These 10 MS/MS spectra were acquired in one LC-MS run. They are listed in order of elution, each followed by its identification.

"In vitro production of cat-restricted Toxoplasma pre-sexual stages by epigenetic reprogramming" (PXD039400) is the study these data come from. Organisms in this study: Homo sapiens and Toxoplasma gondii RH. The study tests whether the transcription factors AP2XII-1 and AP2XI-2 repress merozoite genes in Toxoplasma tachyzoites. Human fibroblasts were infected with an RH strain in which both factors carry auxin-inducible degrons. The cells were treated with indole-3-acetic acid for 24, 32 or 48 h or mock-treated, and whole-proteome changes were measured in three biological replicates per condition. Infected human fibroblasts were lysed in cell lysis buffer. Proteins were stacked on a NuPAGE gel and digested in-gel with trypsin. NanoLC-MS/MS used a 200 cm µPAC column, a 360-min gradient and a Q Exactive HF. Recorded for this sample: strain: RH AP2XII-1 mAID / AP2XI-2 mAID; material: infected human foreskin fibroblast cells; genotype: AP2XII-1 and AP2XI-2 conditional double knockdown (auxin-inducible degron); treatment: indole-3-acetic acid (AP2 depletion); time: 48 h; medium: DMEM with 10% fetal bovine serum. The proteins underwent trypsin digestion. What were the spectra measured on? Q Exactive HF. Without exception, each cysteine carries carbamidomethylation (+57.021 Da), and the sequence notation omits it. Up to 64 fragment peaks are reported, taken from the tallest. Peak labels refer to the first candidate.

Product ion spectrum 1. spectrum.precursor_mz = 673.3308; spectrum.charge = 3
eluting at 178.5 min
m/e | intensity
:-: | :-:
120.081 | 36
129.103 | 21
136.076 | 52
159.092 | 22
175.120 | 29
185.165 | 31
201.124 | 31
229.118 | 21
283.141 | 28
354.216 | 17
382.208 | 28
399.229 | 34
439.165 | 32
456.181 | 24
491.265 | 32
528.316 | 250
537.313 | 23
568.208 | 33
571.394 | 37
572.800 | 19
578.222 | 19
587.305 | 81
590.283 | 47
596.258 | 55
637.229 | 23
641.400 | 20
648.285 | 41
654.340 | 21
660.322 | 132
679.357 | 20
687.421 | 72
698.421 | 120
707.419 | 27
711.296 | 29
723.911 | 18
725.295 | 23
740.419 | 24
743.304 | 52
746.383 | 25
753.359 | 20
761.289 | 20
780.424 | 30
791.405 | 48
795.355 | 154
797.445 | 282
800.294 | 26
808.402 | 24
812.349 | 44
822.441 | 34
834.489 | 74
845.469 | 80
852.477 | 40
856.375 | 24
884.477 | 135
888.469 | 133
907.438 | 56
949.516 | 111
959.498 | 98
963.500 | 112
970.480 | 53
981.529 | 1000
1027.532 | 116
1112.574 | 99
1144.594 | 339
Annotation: 175.120: y1 +R, 587.305: y4 +QFH, 797.445: y6 +PL, 399.229: y6^2+, 884.477: y7 +S, 981.529: y8 +P, 491.265: y8^2+, 1144.594: y9 +Y, 572.800: y9^2+, 780.424: y6-17, 743.304: b7-18, 120.081: imm(F), 136.076: imm(Y), 159.092: imm(W)
Match: TGEDATWIYPSPLQFHR - strong
Intensity explained: 45%
Backbone bonds with an ion: 6 of 16
Another precursor seems to contribute: M[+15.9949]YQESYLDEFGIPANVK (3+, m/z 673.99): 439.165: b3, 528.316: y5, 568.208: b4, 641.400: y6, 698.421: y7

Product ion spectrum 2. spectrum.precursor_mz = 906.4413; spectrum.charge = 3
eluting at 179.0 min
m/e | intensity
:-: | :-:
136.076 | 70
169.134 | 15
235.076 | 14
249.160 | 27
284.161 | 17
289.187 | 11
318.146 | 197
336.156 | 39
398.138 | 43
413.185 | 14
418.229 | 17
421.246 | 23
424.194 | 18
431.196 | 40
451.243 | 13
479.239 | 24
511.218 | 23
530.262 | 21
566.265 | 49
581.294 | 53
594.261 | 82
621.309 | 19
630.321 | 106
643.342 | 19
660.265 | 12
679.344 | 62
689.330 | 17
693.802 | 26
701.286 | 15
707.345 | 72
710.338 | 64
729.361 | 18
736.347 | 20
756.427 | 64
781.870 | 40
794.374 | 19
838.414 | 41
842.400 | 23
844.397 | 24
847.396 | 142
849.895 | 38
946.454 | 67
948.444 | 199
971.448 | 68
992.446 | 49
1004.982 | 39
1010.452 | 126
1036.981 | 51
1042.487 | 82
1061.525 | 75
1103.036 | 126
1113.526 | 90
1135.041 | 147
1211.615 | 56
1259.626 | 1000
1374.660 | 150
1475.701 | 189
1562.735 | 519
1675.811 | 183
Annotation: 289.187: y3 +AAK, 418.229: y4 +E, 581.294: y5 +Y, 710.338: y6 +E, 847.396: y7 +H, 948.444: y8 +T, 1061.525: y9 +L, 1259.626: y11 +PT, 630.321: y11^2+, 1374.660: y12 +D, 1475.701: y13 +T, 1562.735: y14 +S, 781.870: y14^2+, 1675.811: y15 +L, 838.414: y15^2+, 1036.981: y18^2+ +SM[+15.9949]Y, 1135.041: y20^2+ +PV, 336.156: b3 +ATY, 1042.487: b9, 621.309: y11-18^2+, 1004.982: y18-64^2+, 1103.036: y20-64^2+, 318.146: b3-18, 235.076: int. SM[+15.9949], 284.161: int. PVS, 398.138: int. SM[+15.9949]Y, 431.196: int. PVSM[+15.9949], 594.261: int. PVSM[+15.9949]Y, 679.344: int. PTLTHE, 707.345: int. PVSM[+15.9949]YL, 136.076: imm(Y)
Match: ATYIPVSM[+15.9949]YLSTDPTLTHEYEAAK - very strong
Intensity explained: 80%
Backbone bonds with an ion: 15 of 23

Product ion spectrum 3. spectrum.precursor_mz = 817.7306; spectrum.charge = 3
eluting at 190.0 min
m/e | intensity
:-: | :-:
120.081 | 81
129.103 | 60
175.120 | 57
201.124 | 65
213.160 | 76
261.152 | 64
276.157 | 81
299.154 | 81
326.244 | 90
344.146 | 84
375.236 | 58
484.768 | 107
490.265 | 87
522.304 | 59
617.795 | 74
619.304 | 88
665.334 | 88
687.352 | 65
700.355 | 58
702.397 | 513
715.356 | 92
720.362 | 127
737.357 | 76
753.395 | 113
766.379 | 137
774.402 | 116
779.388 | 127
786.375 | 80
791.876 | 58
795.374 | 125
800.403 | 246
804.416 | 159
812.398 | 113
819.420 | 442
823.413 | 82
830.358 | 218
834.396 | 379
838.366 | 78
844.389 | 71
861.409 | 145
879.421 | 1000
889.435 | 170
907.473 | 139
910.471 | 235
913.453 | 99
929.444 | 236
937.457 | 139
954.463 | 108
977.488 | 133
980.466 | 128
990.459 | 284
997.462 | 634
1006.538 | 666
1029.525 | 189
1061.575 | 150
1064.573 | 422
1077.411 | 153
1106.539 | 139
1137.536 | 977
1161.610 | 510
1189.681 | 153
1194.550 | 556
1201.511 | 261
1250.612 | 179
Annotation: 175.120: y1 +R, 490.265: y4 +DSI, 619.304: y5 +E, 720.362: y6 +T, 834.396: y7 +N, 997.462: y8 +Y, 1201.511: y10 +GM[+15.9949], 375.236: b3 +KVF, 753.395: b7, 907.473: b9 +PG, 1006.538: b10 +V, 1250.612: y11-64, 800.403: b15-18^2+, 120.081: imm(F)
Match: KVFSFSGPGVMLGM[+15.9949]YNTEDSIR - strong
Intensity explained: 25%
Backbone bonds with an ion: 11 of 21

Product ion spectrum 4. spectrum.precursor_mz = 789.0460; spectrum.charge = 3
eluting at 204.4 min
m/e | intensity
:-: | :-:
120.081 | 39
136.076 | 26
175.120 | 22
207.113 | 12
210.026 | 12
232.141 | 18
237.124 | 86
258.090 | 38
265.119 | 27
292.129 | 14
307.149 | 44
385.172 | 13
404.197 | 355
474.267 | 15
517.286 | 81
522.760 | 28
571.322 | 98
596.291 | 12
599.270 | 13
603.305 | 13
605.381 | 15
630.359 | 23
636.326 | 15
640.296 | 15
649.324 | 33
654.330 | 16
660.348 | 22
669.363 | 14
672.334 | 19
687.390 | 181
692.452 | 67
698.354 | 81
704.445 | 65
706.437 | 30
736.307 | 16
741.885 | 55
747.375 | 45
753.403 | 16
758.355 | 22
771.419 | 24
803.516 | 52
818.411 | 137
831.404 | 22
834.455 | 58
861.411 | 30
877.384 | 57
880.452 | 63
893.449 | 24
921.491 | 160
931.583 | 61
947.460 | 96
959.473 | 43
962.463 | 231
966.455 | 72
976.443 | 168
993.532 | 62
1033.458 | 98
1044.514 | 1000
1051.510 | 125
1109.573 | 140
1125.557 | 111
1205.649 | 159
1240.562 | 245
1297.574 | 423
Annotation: 307.149: y2 +CK, 404.197: y3 +P, 517.286: y4 +L, 630.359: y5 +L, 687.390: y6 +G, 834.455: y7 +F, 921.491: y8 +S, 1125.557: y10 +GF, 265.119: b2 +TY, 649.324: b5 +VER, 962.463: b8 +PTD, 1240.562: b10 +YD, 1297.574: b11 +G, 1051.510: y9-17, 237.124: a2, 258.090: int. PC, 292.129: int. GFS, 120.081: imm(F), 136.076: imm(Y)
Match: TYVERPTDYDGFSFGLLPCK - very strong
Intensity explained: 43%
Backbone bonds with an ion: 12 of 19

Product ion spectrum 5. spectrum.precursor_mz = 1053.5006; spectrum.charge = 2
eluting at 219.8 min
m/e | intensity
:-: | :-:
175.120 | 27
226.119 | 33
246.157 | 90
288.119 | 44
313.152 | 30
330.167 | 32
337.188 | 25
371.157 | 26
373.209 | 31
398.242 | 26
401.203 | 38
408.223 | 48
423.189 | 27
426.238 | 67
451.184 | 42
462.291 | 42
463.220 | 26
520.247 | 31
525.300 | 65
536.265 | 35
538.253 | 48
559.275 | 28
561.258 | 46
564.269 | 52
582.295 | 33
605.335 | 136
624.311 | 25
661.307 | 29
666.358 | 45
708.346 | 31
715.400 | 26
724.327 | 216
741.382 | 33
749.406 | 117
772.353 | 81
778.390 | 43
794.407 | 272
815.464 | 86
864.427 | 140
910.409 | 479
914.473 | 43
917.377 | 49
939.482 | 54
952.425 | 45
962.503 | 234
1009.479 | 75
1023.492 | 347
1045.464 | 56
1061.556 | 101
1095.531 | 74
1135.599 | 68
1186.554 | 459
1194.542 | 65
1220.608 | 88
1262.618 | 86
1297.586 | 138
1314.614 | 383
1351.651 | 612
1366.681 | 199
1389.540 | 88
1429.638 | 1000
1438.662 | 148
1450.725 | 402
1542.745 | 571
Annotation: 175.120: y1 +R, 246.157: y2 +A, 561.258: y5 +EAD, 724.327: y6 +Y, 910.409: y7 +W, 1023.492: y8 +L, 1186.554: y9 +Y, 1314.614: y10 +Q, 1429.638: y11 +D, 330.167: b3 +ITD, 401.203: b4 +A, 564.269: b5 +Y, 1297.586: y10-17, 373.209: a4, 288.119: int. TDA, 451.184: int. TDAY, 463.220: int. DAYL
Match: ITDAYLDQYLWYEADAR - very strong
Intensity explained: 42%
Backbone bonds with an ion: 12 of 16

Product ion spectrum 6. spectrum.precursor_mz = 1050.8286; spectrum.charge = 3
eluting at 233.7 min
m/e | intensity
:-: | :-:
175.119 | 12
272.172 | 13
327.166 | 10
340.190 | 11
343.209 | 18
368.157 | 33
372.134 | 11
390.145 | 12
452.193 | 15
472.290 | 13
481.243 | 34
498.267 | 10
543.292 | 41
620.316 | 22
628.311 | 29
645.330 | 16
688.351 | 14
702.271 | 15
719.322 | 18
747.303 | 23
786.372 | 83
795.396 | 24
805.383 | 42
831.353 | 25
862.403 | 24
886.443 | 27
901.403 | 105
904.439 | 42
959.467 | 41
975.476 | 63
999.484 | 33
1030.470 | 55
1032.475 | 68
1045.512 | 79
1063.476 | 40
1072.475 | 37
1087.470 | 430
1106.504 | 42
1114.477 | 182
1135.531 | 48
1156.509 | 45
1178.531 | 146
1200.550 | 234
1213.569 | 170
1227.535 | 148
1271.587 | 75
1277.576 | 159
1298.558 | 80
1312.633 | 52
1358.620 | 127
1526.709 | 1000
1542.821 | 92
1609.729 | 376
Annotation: 175.119: y1 +R, 272.172: y2 +P, 343.209: y3 +A, 543.292: y5 +AE, 786.372: y7 +QD, 901.403: y8 +D, 1087.470: y10 +GE, 1200.550: y11 +L, 1271.587: y12 +A, 1358.620: y13 +S, 1526.709: y15 +PA, 498.267: b4, 645.330: b5 +F, 904.439: b7 +CV, 975.476: b8 +A, 999.484: y19-18^2+, 368.157: b3-17, 481.243: b4-17, 628.311: b5-17, 327.166: int. PASA, 372.134: int. CQT-18, 390.145: int. CQT
Match: QQQLFCVACQTFLPASALGEDQDAEAPR - very strong
Intensity explained: 53%
Backbone bonds with an ion: 15 of 27

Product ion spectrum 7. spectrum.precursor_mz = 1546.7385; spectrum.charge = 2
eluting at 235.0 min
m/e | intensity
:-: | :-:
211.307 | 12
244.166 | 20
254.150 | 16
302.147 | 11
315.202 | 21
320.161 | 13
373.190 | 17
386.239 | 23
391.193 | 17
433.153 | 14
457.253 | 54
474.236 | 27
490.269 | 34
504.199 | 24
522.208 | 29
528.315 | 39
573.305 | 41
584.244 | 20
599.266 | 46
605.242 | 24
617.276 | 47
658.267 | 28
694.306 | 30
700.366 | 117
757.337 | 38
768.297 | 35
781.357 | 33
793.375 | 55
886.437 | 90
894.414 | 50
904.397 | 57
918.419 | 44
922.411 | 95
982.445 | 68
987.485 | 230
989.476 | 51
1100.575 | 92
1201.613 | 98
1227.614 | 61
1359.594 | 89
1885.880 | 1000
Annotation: 244.166: y2 +PK, 315.202: y3 +A, 386.239: y4 +A, 528.315: y6 +AA, 700.366: y8 +GD, 886.437: y9 +W, 987.485: y10 +T, 1100.575: y11 +L, 1201.613: y12 +T, 1885.880: y17, 490.269: b5, 793.375: b8 +TSD, 922.411: b9 +E, 254.150: b3-18, 573.305: b6-18, 904.397: b9-18, 320.161: int. TAF
Match: VTAFATSDELATPCTYYTLTWGDAAAAPK - strong
Intensity explained: 70%
Backbone bonds with an ion: 13 of 28

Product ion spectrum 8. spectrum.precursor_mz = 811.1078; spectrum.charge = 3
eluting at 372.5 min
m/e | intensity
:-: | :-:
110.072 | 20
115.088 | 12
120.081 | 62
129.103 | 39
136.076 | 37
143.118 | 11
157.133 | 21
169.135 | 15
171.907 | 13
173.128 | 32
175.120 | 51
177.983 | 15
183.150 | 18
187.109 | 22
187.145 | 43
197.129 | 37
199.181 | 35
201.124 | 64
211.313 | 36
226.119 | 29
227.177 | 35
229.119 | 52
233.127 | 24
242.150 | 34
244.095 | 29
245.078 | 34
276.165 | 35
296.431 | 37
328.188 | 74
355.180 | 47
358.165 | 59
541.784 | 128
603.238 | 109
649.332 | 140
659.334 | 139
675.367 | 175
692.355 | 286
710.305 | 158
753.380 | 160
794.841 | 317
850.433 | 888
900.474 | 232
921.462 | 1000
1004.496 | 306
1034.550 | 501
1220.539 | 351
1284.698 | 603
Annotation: 175.120: y1 +R, 276.165: y2 +T, 692.355: y6, 850.433: y8 +SA, 921.462: y9 +A, 1034.550: y10 +L, 1284.698: b12, 233.127: a2, 169.135: int. PV-28, 173.128: int. LS-28, 187.109: int. VS, 197.129: int. PV, 199.181: int. LL-28, 201.124: int. LS, 227.177: int. LL, 229.119: int. DL, 242.150: int. LQ, 136.076: imm(Y)
Match: YPPVSDLQLSALLLASAISSETR - strong
Intensity explained: 57%
Backbone bonds with an ion: 7 of 22

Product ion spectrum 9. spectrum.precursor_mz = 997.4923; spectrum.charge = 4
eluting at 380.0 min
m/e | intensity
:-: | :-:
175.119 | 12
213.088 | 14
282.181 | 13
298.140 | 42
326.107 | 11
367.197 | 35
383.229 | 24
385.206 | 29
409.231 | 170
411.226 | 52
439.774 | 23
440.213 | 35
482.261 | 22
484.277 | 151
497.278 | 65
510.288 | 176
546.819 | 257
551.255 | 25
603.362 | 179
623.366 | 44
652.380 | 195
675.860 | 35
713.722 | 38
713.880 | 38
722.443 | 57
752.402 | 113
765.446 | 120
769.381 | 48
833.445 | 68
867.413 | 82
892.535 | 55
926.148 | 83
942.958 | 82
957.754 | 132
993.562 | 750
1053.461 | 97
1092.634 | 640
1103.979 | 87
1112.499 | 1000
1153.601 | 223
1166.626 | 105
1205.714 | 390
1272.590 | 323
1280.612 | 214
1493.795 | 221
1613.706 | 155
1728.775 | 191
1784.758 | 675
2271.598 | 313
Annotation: 175.119: y1 +R, 409.231: y3 +PH, 510.288: y4 +T, 623.366: y5 +L, 752.402: y6 +E, 1272.590: y10, 1613.706: y13 +PED, 1784.758: y16 +GGG, 1112.499: y20^2+, 385.206: b4, 484.277: b5 +V, 765.446: b8 +PAI, 993.562: b10 +LD, 1092.634: b11 +V, 1205.714: b12 +L, 1103.979: y20-17^2+, 367.197: b4-18, 213.088: int. PD, 282.181: int. PAI, 298.140: int. AEP, 440.213: int. PDVQ
Match: SPTVVPAILDVLVAMGAEPDVQGGGPEDFEEDELTPHR - strong
Intensity explained: 63%
Backbone bonds with an ion: 15 of 37

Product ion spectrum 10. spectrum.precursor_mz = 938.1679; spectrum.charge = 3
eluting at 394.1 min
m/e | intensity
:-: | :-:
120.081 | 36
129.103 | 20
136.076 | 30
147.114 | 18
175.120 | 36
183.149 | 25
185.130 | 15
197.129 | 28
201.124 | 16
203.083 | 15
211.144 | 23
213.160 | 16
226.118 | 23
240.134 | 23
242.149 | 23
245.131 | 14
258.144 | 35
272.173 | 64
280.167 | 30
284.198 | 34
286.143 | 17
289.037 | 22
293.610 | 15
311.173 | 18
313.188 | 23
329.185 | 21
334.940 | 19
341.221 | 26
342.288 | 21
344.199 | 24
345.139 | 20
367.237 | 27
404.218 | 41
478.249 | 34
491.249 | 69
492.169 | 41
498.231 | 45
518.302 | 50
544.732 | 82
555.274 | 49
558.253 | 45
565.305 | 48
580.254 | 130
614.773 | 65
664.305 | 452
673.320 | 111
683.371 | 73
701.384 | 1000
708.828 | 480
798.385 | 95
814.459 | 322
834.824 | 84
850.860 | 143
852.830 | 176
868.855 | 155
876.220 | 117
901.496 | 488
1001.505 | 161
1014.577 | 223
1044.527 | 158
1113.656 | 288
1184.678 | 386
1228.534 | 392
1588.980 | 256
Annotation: 147.114: y1 +K, 404.218: y4 +GAE, 491.249: y5 +S, 701.384: y7 +PI, 814.459: y8 +I, 901.496: y9 +S, 1014.577: y10 +L, 1113.656: y11 +V, 1184.678: y12 +A, 129.103: y1-18, 258.144: y2-18, 329.185: y3-18, 683.371: y7-18, 1228.534: b12-18, 183.149: int. IP-28, 185.130: int. LA, 201.124: int. LS, 203.083: int. AM, 211.144: int. IP, 213.160: int. VL, 242.149: int. LQ, 284.198: int. AVL, 313.188: int. LQA, 345.139: int. SQE, 555.274: int. PISGAE
Match: NASQEDLQAMASVAVLAVLSIPISGAEK - strong
Intensity explained: 52%
Backbone bonds with an ion: 9 of 27